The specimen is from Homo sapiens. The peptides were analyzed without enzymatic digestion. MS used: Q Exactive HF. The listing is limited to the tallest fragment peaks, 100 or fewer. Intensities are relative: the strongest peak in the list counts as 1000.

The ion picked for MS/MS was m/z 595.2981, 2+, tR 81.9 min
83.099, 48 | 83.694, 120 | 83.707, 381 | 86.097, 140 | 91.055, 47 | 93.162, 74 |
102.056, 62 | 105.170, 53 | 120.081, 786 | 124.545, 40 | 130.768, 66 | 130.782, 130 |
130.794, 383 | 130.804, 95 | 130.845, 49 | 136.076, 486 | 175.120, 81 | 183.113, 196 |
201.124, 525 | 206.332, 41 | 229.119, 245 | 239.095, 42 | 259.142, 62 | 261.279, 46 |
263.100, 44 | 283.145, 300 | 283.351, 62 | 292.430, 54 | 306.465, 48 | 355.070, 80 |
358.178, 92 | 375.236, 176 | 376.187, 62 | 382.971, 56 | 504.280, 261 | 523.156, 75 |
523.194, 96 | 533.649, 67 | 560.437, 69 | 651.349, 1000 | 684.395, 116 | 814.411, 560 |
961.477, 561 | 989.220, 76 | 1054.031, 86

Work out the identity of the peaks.
ion	m/z
y5	651.349
imm F	120.081
y7	961.477
y6	814.411
a2	201.124
imm Y	136.076
y4	504.280
b2	229.119
y3	375.236
b3-H2O	358.178
y1	175.120
a1	102.056
y2-NH3	259.142
b3	376.187

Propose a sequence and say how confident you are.
EVFYFEVTR
ID confidence: secure

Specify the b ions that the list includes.
b2 and b3.

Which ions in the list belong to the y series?
y1, y3, y4, y5, y6 and y7.

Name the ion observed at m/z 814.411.
The peak at m/z 814.411 is assigned to y6, which represents the last 6 residues (YFEVTR), charge 1+.

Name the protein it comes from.
Ras GTPase-activating protein 3 (RASA3, Q14644), residues 196 to 204.